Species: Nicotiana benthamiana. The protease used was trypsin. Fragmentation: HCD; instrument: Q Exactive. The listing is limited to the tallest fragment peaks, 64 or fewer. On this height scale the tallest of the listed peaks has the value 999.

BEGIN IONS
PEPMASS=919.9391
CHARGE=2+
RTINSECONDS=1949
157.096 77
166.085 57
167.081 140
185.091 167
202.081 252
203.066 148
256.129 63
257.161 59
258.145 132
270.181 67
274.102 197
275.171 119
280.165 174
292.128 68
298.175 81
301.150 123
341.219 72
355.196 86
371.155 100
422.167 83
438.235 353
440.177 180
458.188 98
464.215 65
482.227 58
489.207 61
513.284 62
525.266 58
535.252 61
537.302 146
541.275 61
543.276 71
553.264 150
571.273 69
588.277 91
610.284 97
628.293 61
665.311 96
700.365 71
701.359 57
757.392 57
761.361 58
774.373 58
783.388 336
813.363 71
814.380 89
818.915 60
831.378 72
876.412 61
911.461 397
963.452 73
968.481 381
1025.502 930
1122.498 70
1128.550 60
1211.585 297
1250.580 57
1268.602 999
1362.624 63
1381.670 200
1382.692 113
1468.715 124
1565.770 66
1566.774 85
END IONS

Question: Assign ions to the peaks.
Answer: 157.096 internal-PS-CO; 167.081 internal-PS-H2O; 185.091 internal-PS; 203.066 b2; 256.129 internal-APS; 257.161 y2-H2O; 258.145 y2-NH3; 274.102 b3; 275.171 y2; 280.165 internal-PSI-H2O; 292.128 internal-YQ; 298.175 internal-PSI; 355.196 internal-PSIG; 371.155 b4; 438.235 y3; 440.177 b5-H2O; 458.188 b5; 537.302 y4; 541.275 internal-PSIGW; 543.276 a6; 553.264 b6-H2O; 571.273 b6; 610.284 b7-H2O; 628.293 b7; 700.365 y5; 757.392 y6; 783.388 y15++; 814.380 b8; 818.915 y16++; 876.412 y17++; 911.461 y8; 968.481 y9; 1025.502 y10; 1211.585 y11; 1268.602 y12; 1468.715 y14; 1565.770 y15; 1566.774 y15 iso1

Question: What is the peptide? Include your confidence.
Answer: SDAPSIGWGGPGGYVYQK (near certain, 99%)

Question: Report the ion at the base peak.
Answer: Assignment for m/z 1268.602: y12, i.e. the last 12 residues (GWGGPGGYVYQK), charge 1+.